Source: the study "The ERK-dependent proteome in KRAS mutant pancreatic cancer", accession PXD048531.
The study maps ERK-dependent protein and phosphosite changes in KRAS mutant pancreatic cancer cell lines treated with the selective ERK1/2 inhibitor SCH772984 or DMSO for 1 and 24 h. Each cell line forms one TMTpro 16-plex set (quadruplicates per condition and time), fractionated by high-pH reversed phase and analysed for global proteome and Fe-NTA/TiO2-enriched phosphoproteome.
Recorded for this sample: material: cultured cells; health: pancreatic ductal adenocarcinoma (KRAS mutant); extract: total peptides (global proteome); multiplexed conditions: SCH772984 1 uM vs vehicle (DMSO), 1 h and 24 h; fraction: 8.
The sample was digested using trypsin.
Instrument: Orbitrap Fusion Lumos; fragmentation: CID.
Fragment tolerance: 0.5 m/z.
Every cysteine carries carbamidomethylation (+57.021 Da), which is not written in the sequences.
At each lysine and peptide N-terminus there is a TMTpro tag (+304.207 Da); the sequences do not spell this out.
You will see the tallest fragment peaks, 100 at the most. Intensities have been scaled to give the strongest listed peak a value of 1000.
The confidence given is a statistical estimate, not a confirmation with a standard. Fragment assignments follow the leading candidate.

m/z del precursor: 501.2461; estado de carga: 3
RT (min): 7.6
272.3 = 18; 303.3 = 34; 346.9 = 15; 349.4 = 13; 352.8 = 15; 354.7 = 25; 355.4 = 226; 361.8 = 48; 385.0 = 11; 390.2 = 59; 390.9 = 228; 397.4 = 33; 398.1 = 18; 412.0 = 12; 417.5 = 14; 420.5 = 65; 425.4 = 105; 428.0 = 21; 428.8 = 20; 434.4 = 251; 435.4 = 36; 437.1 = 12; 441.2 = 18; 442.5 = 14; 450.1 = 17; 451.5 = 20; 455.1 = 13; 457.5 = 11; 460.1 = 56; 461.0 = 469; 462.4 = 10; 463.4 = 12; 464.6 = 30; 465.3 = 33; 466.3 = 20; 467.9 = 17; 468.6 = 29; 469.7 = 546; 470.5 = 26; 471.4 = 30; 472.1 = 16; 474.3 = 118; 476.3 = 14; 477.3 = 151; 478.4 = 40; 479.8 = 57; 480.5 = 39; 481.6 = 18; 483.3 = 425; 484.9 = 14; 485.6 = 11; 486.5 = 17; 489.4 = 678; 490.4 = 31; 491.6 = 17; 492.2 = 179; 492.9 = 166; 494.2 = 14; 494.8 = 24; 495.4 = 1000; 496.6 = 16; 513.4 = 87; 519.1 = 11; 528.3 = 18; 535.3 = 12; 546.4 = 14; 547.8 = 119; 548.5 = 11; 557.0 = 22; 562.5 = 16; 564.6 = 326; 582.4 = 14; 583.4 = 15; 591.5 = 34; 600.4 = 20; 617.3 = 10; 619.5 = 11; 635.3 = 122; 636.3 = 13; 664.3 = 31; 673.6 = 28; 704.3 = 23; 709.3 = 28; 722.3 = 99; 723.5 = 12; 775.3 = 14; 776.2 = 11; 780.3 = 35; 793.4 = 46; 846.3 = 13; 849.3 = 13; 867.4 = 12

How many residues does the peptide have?
Residue count: 11.

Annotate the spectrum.
parent-H2O³⁺ 495.4 | b6²⁺ 469.7 | b6-H2O²⁺ 461.0 | b5²⁺ 434.4 | b4²⁺ 390.9 | b3²⁺ 355.4 | y4 477.3 | y6 635.3 | b8-H2O²⁺ 547.8 | b5-H2O²⁺ 425.4 | y7 722.3 | b7²⁺ 513.4 | y3 390.2 | y7²⁺ 361.8 | y8 793.4 | y4 isotope 478.4 | b4 780.3 | y2 303.3 | y8²⁺ 397.4 | b10²⁺ 664.3 | y7-H2O 704.3 | y6 isotope 636.3 | y7 isotope 723.5

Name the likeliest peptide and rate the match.
QEM(ox)ASASSSQR - firm, 99%

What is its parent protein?
Heterogeneous nuclear ribonucleoprotein A1 (HNRNPA1, P09651), residues 184 to 194; it is shared, with other genes numbering 2.